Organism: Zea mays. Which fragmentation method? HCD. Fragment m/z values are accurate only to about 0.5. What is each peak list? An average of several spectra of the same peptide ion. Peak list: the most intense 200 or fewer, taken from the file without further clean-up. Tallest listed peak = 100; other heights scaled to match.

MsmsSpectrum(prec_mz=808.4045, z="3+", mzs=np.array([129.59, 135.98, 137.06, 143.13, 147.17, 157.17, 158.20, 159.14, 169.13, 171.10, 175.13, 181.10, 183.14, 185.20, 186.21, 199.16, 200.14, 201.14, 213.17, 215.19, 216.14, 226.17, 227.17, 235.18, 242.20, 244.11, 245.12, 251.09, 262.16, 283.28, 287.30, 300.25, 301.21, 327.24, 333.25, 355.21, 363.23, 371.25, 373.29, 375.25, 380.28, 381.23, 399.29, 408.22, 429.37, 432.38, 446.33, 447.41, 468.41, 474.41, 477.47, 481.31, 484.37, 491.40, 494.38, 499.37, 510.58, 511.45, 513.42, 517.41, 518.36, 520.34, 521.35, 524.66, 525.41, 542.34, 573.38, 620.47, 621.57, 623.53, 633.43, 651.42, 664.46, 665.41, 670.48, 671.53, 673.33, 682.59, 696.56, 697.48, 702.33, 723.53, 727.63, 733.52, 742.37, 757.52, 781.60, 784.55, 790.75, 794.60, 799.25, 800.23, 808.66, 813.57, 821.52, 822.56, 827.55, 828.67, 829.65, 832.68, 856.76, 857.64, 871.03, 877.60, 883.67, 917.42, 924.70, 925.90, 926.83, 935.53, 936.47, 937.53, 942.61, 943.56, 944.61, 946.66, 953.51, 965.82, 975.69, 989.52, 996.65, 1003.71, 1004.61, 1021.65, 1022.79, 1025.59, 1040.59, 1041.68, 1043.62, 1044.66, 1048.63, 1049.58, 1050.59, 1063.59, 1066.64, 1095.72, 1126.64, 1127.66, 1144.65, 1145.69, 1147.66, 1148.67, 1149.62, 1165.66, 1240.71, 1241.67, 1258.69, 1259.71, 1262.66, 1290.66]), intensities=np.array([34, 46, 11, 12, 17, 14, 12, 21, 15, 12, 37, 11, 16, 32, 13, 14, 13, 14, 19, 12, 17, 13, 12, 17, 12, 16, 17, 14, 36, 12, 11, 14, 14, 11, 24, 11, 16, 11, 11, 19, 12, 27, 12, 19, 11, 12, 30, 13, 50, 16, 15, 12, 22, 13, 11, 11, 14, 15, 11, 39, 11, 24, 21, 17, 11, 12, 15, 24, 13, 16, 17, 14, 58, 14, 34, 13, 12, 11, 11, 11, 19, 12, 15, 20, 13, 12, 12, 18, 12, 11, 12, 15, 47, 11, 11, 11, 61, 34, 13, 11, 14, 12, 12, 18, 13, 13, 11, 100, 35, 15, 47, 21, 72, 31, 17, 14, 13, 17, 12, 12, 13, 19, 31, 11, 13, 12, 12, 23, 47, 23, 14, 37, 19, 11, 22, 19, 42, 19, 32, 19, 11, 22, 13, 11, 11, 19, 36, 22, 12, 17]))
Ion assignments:
175.13  y1
262.16  y2
333.25  y3
446.33  y4
517.41  y5
664.46  y6
827.55  y7
942.61  y8
1043.62  y9
1144.65  y10
1258.69  y11
287.30  b3
953.51  b9
477.47  b9^2
1066.64  b10
1165.66  b11
799.25  b15^2
989.52  b18^2
157.17  y1-H2O
429.37  y4-NH3
499.37  y5-H2O
1025.59  y9-H2O
1126.64  y10-H2O
169.13  b2-NH3
935.53  b9-H2O
936.47  b9-NH3
1048.63  b10-H2O
1049.58  b10-NH3
135.98  immonium Y
518.36  y5 M+1
665.41  y6 M+1
828.67  y7 M+1
937.53  b9-NH3 M+1
943.56  y8 M+1
1044.66  y9 M+1
1050.59  b10-NH3 M+1
1145.69  y10 M+1
1259.71  y11 M+1
Plausible peptides: {"QGTFPHGIDIVNTTDYFALASR": "99%"}
Formula: C109H163N29O34
Share of listed intensity explained: 36%
Stretches of unproven order: Q1-T3, F4-D9